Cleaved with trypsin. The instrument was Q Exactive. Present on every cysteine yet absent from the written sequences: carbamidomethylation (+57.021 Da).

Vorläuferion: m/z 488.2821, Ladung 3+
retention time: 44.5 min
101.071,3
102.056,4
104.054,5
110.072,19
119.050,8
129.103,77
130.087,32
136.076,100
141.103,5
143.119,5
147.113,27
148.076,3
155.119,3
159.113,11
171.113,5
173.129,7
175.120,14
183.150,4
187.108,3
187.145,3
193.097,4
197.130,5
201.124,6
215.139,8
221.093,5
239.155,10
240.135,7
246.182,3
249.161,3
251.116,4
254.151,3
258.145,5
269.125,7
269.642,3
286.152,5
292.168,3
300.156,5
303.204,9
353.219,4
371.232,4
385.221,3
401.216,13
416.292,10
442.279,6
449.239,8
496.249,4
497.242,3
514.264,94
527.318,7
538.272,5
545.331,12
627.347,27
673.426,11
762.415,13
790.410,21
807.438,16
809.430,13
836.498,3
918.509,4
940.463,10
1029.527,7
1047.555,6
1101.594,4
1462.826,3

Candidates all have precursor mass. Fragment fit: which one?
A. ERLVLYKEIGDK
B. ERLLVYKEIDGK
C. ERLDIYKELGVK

Option C: ERLDIYKELGVK. Matches (b and y ions) = 2 for A, 2 for B and 13 for C.

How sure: 99%
Peak identities:
* 147.113 = y1
* 246.182 = y2
* 303.204 = y3
* 416.292 = y4
* 545.331 = y5
* 673.426 = y6
* 836.498 = y7
* 286.152 = b2
* 514.264 = b4
* 627.347 = b5
* 790.410 = b6
* 918.509 = b7
* 1047.555 = b8
* 129.103 = y1-H2O
* 130.087 = y1-NH3
* 527.318 = y5-H2O
* 269.125 = b2-NH3
* 496.249 = b4-H2O
* 497.242 = b4-NH3
* 102.056 = a1
* 762.415 = a6
* 1462.826 = parent
* 143.119 = int(LG-CO)
* 171.113 = int(LG)
* 240.135 = int(KE-H2O)
* 258.145 = int(KE)
* 292.168 = int(YK)
* 300.156 = int(ELG)
* 353.219 = int(KEL-H2O)
* 371.232 = int(KEL)
* 385.221 = int(RLD)
* 136.076 = imm Y